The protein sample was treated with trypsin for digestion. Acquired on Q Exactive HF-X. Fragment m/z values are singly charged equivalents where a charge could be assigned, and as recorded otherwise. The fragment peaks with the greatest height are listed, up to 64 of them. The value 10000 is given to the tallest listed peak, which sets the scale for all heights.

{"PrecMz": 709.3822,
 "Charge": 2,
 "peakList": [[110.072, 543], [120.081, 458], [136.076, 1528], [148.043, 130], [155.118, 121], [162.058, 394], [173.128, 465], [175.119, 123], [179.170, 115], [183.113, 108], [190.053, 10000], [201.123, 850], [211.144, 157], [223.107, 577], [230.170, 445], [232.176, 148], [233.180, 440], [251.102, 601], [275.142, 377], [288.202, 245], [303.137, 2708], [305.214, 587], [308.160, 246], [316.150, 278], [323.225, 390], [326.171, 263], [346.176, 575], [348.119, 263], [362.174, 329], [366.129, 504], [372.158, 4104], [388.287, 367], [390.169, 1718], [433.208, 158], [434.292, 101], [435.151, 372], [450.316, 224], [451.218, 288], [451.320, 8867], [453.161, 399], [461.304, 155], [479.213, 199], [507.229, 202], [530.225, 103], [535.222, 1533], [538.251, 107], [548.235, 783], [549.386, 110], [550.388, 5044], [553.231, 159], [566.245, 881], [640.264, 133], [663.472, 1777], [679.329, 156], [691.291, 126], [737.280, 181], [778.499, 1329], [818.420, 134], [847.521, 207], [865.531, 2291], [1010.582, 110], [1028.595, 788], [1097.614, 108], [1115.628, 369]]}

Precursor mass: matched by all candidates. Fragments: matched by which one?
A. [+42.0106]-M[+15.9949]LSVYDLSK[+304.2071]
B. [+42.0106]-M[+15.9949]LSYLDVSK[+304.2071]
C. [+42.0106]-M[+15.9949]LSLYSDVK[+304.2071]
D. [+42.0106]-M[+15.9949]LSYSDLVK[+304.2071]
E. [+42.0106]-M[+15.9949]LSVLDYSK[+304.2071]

D, peptide [+42.0106]-M[+15.9949]LSYSDLVK[+304.2071]. Matched b and y ions: 6 for A, 8 for B, 7 for C, 12 for D and 6 for E.

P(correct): 0.99
Explained peaks:
190.05	b1
451.32	y1
550.39	y2
372.16	b3-18
303.14	b2
865.53	y5
663.47	y3
390.17	b3
535.22	b4-18
136.08	imm(Y)
778.50	y4
201.12	LS internal
1028.60	y6
251.10	SY internal
305.21	cleaved tag
223.11	SY-28 internal
366.13	YSD internal
173.13	LS-28 internal
453.16	SYSD internal
162.06	a1
275.14	a2
1115.63	y7
362.17	a3
451.22	LSYS internal
316.15	SDL internal
348.12	YSD-18 internal
326.17	b3-64
847.52	y5-18
479.21	YSDL internal
737.28	b6-18
553.23	b4
640.26	b5
691.29	b6-64
1010.58	y6-18
183.11	LS-18 internal
1097.61	y7-18
434.29	y1-17